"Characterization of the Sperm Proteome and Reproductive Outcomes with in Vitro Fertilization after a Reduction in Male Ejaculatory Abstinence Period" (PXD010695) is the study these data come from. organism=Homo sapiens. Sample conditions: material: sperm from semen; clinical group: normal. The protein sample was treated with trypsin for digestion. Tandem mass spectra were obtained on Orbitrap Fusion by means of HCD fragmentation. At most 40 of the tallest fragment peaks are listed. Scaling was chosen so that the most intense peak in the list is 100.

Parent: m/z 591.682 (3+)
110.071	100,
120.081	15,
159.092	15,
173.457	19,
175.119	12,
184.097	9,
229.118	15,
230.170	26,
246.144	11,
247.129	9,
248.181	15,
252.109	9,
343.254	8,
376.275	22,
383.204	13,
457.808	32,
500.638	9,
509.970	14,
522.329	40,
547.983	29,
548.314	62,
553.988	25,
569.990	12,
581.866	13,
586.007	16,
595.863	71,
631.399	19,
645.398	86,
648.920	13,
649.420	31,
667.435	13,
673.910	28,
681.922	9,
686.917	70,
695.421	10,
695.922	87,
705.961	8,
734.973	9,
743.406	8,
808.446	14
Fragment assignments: 110.071 H immonium, 120.081 F immonium, 229.118 y_2-NH3, 230.170 cleaved tag, 246.144 y_2, 252.109 int(HN), 343.254 b_1, 383.204 y_3, 457.808 b_4^2, 522.329 b_5^2, 586.007 prec-NH3^3, 595.863 b_6^2, 645.398 b_7^2, 686.917 b_8-H2O^2, 695.922 b_8^2
Likeliest peptide: [+229.1629]-IK[+229.1629]VDEFVTHNL
ID confidence: almost certain, 99%
Could also be: none close
Mods: a TMT 6/10/11-plex tag on the N-terminus and a TMT 6/10/11-plex tag on K2
Elemental formula: C76[13C]8H135N17[15N]2O22
Theoretical neutral mass: 1772.0238 Da
Backbone bonds with an ion: 7 of 10
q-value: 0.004
Protein's organism: Homo sapiens
Observed mass: 1772.024 Da
Specificity: one end was not made by the enzyme